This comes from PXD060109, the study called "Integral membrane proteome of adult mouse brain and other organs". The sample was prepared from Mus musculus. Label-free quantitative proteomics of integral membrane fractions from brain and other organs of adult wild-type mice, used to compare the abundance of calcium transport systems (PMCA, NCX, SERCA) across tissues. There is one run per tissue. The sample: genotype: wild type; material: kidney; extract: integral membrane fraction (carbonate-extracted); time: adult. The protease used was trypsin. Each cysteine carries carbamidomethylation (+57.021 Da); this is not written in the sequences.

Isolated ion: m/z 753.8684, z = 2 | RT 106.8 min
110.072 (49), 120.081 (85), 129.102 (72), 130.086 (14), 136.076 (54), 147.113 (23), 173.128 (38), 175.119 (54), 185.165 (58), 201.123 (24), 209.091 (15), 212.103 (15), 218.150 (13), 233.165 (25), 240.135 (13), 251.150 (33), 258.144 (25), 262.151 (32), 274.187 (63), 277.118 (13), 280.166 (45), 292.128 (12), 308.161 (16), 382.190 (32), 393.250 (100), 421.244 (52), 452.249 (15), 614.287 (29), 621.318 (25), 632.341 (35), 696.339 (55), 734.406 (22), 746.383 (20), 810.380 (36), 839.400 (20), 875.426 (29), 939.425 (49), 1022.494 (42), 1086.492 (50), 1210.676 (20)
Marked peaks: 120.08 immonium F; 129.10 y1-H2O; 130.09 y1-NH3; 136.08 immonium Y; 147.11 y1; 201.12 y2-NH3; 209.09 b2; 218.15 y2; 280.17 a3; 308.16 b3; 393.25 a4; 421.24 b4; 452.25 y4; 632.34 y6-CH4SO; 696.34 y6; 746.38 y7-CH4SO; 810.38 y7; 875.43 y8-CH4SO; 939.43 y8; 1022.49 y9-CH4SO; 1086.49 y9
Top hit: (pyro)-QPVIFENPM(ox)YAAK (99%)
Mods: cyclisation to pyroglutamate on the N-terminus and oxidation on M9
Chemical formula: C70H103N15O20S
Monoisotopic mass: 1505.7225 Da
Mass error: -0.1 ppm
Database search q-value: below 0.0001
Organism: Mus musculus
Measured neutral mass: 1505.722 Da